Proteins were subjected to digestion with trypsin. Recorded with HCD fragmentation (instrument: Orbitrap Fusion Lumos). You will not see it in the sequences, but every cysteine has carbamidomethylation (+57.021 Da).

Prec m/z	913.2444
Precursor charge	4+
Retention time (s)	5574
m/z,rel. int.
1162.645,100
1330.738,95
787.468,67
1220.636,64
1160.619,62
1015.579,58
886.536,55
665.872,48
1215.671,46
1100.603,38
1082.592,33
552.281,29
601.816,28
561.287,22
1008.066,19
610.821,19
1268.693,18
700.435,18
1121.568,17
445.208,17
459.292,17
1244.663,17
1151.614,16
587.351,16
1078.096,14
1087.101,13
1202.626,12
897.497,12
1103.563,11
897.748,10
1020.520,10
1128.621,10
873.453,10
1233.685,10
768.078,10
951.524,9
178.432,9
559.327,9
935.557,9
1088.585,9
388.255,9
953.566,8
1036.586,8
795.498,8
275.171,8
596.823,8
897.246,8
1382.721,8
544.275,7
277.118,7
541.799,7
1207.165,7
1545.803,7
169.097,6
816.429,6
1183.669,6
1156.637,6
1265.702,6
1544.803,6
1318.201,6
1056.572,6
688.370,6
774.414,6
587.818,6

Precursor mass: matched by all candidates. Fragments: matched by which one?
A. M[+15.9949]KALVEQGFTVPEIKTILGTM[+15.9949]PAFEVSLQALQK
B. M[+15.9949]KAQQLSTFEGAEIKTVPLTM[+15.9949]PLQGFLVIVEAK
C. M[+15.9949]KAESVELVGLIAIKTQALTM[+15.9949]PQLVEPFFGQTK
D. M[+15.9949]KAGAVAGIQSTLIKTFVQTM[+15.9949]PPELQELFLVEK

(A)

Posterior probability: 0.99
Fragment annotation:
169.10: int PA
275.17: y2
277.12: int FE
388.26: y3
445.21: int PAFE
459.29: y4
544.28: int PAFEV
552.28: b10-H2O++
559.33: b5
561.29: b10++
587.35: y5
601.82: b11-H2O++
610.82: b11++
665.87: y12++
688.37: b6
700.44: y6
787.47: y7
816.43: b7
873.45: b8
886.54: y8
897.25: prec-CH4SO++++
897.50: prec-CH4SO++++ iso1
897.75: prec-CH4SO++++ iso2
951.52: b17++
1008.07: b18++
1015.58: y9
1020.52: b9
1036.59: b19++
1078.10: b20-H2O++
1087.10: b20++
1103.56: b10-H2O
1121.57: b10
1151.61: b21-H2O++
1156.64: b11-CH4SO
1160.62: b21++
1162.65: y10
1183.67: y22-CH4SO++
1202.63: b11-H2O
1207.17: y22-NH3++
1215.67: y22++
1220.64: b11
1233.69: y11
1244.66: b23++
1318.20: b24++
1330.74: y12
1382.72: b25++